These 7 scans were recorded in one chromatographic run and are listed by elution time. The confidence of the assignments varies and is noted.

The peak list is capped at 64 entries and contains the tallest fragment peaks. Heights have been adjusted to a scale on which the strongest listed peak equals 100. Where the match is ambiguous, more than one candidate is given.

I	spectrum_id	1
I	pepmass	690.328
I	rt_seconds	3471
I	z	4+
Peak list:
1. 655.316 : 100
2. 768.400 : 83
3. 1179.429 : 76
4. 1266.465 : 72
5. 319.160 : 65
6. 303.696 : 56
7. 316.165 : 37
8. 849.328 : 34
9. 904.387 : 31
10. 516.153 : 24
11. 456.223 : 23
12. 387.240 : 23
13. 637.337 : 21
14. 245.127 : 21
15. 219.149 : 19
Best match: APFVGTGM[+15.9949]EYQAAHDSGAAIIAQHN[+0.9840]GK
P(correct): 0.55
Also possible: something unlisted (prob. 0.45)
Precursor neutral mass: 2757.283 Da
Labelled peaks: int PF = 245.13 | b3 = 316.17 | y3 = 319.16 | y4 = 456.22 | y6 = 655.32 | y7 = 768.40

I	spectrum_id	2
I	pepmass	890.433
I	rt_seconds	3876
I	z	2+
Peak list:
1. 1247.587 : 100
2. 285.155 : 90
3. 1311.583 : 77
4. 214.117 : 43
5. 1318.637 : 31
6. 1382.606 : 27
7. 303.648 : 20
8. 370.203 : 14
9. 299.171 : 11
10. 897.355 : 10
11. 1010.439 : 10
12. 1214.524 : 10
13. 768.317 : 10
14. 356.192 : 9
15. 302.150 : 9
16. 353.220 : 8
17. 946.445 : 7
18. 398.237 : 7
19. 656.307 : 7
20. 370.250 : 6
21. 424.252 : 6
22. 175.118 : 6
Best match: unassigned
Precursor neutral mass: 1778.851 Da

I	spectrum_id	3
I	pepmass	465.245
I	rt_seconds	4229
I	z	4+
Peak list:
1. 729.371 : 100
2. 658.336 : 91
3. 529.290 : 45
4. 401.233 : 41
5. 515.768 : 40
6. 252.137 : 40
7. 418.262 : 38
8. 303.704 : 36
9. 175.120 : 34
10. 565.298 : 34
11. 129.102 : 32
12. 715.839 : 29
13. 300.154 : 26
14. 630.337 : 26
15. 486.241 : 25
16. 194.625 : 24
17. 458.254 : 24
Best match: RMLQEAVDALIDN[+0.9840]GRR
P(correct): 0.98
Bonds covered: 9 of 15; Protein: DNA-directed RNA polymerase subunit beta' (rpoC, Q8DS47); Precursor neutral mass: 1856.951 Da
Labelled peaks: y1 = 175.12 | y3^2+ = 194.63 | y4^2+ = 252.14 | int EAV = 300.15 | b3 = 401.23 | y8^2+ = 458.25 | y4-17 = 486.24 | y9^2+ = 515.77 | b4 = 529.29 | y10^2+ = 565.30 | a5 = 630.34 | b5 = 658.34 | b6 = 729.37

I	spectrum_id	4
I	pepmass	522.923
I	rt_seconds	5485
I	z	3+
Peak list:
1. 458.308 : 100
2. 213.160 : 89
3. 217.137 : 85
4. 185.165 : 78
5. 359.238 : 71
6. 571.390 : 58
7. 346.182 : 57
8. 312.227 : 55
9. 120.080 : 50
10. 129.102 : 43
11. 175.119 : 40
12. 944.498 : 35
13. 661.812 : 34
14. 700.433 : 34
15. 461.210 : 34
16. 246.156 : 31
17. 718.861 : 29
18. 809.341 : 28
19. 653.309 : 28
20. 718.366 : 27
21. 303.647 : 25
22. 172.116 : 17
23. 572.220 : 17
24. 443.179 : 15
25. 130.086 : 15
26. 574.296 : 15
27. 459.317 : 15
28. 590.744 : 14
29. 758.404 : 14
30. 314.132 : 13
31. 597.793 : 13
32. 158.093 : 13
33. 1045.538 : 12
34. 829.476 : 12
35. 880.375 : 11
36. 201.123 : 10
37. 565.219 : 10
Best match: MLQEAVDALIDNGR + a sodium ion in place of a proton (+21.982 Da) (site open)
P(correct): 0.90
Protein: DNA-directed RNA polymerase subunit beta' (rpoC, Q8DS47); Precursor neutral mass: 1565.747 Da
Labelled peaks: y1-17 = 158.09 | y1 = 175.12 | a2 = 217.14 | y3 = 346.18 | y4 = 461.21 | y5 = 574.30 | y11^2+ = 597.79 | y12-17^2+ = 653.31 | y12^2+ = 661.81 | y13^2+ = 718.37 | y7 = 758.40 | b7 = 809.34 | b8 = 880.38

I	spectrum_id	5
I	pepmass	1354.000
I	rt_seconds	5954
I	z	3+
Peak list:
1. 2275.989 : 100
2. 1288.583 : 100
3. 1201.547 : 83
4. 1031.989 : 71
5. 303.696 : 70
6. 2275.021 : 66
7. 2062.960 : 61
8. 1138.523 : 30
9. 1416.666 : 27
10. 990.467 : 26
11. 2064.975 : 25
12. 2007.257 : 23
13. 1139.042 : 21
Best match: ALAQAGFDSVQVVEAQAVPDPDFSTVKSPNPENQEAFR at M+1
P(correct): 0.55
Also possible: something unlisted (prob. 0.45)
Precursor neutral mass: 4058.978 Da (M+1 peak)
Labelled peaks: y8 = 990.47 | y18^2+ = 1031.99 | y10 = 1201.55 | y11 = 1288.58 | y12 = 1416.67 | y18 = 2062.96 | y20 = 2275.02

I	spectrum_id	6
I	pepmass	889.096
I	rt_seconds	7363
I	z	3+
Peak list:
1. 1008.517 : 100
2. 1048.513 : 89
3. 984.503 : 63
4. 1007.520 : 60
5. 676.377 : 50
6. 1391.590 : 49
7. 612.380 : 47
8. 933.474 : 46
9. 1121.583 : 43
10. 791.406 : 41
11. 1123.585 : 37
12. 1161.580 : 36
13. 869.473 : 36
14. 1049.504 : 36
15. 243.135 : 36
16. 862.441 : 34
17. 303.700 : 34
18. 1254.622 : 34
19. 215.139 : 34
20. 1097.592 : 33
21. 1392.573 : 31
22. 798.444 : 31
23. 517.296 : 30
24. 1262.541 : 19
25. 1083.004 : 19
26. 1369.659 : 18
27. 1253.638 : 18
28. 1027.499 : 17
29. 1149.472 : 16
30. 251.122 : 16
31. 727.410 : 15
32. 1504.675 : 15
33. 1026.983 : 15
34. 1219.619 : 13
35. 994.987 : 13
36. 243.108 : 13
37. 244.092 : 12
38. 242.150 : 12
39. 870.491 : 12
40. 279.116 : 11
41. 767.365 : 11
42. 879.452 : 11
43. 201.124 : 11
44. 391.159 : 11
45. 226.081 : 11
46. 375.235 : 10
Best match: IENQQGIDNIDEIIDAADGIM[+15.9949]IAR and a sodium ion in place of a proton (+21.982 Da), position not fixed by the fragments
P(correct): 0.40
Also possible: something unlisted (prob. 0.60)
Precursor neutral mass: 2664.266 Da
Labelled peaks: a2 = 215.14 | b2 = 243.14 | int ADG = 244.09 | y6-64 = 612.38 | y6 = 676.38 | y7 = 791.41 | y8-64 = 798.44 | y8 = 862.44 | y9-64 = 869.47 | y9 = 933.47 | y10-64 = 984.50 | y19-64^2+ = 994.99 | y19^2+ = 1026.98 | y10 = 1048.51 | y11-64 = 1097.59 | y11 = 1161.58 | b11 = 1262.54 | b12 = 1391.59 | b13 = 1504.68

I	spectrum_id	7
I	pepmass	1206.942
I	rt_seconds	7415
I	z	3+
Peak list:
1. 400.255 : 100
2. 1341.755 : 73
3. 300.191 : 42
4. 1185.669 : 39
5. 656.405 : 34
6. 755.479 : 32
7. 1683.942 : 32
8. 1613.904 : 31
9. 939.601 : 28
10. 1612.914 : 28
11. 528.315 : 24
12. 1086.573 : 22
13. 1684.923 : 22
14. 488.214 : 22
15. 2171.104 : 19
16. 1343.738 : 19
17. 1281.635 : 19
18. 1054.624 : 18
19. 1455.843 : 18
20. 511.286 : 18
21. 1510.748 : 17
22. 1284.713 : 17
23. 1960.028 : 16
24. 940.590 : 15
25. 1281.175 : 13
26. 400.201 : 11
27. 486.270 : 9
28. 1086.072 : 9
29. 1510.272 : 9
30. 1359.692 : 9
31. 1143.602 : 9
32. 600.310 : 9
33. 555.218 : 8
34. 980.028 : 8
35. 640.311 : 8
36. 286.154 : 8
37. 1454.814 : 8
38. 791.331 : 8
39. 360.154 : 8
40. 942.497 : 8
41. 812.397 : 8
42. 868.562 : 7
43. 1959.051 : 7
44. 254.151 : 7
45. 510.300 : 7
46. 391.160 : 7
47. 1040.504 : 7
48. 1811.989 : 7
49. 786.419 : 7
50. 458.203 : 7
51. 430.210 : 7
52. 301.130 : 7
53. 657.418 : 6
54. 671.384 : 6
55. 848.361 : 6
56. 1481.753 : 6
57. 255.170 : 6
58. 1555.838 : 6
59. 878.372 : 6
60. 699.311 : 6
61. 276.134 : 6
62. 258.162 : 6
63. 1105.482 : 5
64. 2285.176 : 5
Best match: TVVWNGPM[+15.9949]GVFEN[+0.9840]PDFQAGTIGVMDAIVKQPGVK
P(correct): 0.70
Also possible: TVVWNGPM[+15.9949]GVFENPDFQ[+0.9840]AGTIGVMDAIVKQPGVK (prob. 0.10); TVVWNGPM[+15.9949]GVFENPDFQAGTIGVMDAIVKQPGVK at M+1 (prob. 0.05); something unlisted (prob. 0.15)
Precursor neutral mass: 3617.804 Da
Labelled peaks under the best match: int PGV = 254.15 | int VW-28 = 258.16 | int FQ = 276.13 | int VW = 286.15 | b3 = 300.19 | int WN = 301.13 | int PDF = 360.15 | int DFQ = 391.16 | y4 = 400.26 | b4 = 486.27 | int PDFQ = 488.21 | y5-17 = 511.29 | y5 = 528.32 | b5 = 600.31 | b6-17 = 640.31 | y6 = 656.41 | y13^2+ = 671.38 | y7 = 755.48 | y8 = 868.56 | y9 = 939.60 | y19^2+ = 980.03 | b10-17 = 1040.50 | y10 = 1054.62 | y21^2+ = 1086.07 | y21^2+ M+1 = 1086.57 | y22^2+ = 1143.60 | y11 = 1185.67 | y24^2+ = 1281.64 | y12 = 1284.71 | y13 = 1341.76 | y26^2+ = 1359.69 | y14 = 1454.81 | y28^2+ = 1481.75 | y29^2+ = 1510.27 | y16 = 1612.91 | y16 M+1 = 1613.90 | y17 = 1683.94 | y18 = 1811.99 | y19 = 1959.05

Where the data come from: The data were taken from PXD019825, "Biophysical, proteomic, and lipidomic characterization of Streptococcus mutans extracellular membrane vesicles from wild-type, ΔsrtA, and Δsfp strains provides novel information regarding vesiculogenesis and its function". The sample was prepared from Streptococcus mutans serotype C. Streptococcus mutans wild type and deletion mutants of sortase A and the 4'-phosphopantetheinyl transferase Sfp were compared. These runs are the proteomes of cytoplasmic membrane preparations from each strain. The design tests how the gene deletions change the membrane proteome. Proteolytic enzyme: trypsin. Which instrument? Q Exactive HF.